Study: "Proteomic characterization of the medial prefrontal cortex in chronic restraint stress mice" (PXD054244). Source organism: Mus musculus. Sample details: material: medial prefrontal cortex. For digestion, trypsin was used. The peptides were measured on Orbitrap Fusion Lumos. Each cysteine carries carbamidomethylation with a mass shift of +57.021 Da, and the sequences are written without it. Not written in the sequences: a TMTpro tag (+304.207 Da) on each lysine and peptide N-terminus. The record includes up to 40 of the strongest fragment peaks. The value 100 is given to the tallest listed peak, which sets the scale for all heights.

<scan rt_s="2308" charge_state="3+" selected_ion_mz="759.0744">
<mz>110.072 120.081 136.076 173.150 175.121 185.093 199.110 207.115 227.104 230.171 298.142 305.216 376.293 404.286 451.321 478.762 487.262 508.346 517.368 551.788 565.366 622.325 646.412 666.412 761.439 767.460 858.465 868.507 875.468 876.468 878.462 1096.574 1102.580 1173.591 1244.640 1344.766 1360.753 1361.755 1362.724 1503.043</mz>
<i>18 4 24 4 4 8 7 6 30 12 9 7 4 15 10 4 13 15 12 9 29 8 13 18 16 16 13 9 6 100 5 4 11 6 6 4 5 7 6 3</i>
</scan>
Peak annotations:
451.321,y1 +K
508.346,y2 +G
565.366,y3 +G
666.412,y4 +T
767.460,y5 +T
868.507,y6 +T
404.286,b1 +V
517.368,b2 +L
646.412,b3 +E
761.439,b4 +D
876.468,b5 +D
1173.591,b8 +PEA
1244.640,b9 +A
858.465,b5-H2O
376.293,a1
199.110,int(PE-CO)
227.104,int(PE)
298.142,int(PEA)
136.076,imm(Y)
305.216,whole tag
Peptide call: VLEDDPEAAYTTTGGK
Probability: 99%
PTMs: only the fixed ones
Mass error: +6.0 ppm
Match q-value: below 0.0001
Organism: Mus musculus
Observed mass: 2274.201 Da
Stretches of unproven order: P6-A8